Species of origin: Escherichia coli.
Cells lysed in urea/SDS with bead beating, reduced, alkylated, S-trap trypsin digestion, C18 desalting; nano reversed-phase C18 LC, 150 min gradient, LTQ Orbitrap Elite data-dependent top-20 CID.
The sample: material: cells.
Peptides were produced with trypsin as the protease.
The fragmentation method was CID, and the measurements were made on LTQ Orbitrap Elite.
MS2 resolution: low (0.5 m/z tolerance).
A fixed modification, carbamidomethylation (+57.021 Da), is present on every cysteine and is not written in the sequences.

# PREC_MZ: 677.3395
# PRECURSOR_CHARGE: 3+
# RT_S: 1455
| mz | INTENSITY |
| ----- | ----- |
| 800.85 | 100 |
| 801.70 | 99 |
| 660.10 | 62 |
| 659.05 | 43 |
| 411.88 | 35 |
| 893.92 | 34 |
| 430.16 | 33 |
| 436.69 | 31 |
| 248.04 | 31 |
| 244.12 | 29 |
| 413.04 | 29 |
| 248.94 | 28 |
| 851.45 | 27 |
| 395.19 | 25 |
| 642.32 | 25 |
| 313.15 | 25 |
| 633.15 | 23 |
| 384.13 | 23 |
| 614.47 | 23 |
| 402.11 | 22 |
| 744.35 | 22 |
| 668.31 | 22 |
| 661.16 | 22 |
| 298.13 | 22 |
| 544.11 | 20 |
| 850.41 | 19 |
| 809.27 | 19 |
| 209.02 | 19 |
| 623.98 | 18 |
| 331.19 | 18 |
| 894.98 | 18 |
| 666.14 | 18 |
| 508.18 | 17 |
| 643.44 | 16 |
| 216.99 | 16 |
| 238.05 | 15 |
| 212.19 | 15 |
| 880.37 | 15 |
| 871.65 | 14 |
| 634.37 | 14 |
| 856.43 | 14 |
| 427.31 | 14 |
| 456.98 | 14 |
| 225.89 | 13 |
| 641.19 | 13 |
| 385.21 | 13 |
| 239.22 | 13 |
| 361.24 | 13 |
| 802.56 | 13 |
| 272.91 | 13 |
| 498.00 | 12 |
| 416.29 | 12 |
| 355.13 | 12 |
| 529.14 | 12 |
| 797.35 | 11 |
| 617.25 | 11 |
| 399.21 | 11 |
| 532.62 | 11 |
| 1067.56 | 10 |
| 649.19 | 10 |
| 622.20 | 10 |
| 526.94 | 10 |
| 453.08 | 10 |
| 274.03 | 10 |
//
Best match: GGESVNDQGAEDQRQALKK, 0.90
Mods: none
Monoisotopic mass: 2028.9825 Da
Precursor error: +7.0 ppm
Backbone bonds with an ion: 7 of 18
Source protein: Chaperone protein ClpB (clpB, P63285)
Species: Escherichia coli
Order not shown by the fragments: G1-E3, G9-D12, Q13-K19
Peaks accounted for:
800.85: y14++
659.05: b7
893.92: y16++
430.16: b5
436.69: y7++
244.12: b3
544.11: b6
850.41: y15++
331.19: b4
871.65: y7
641.19: b7-H2O
622.20: y11++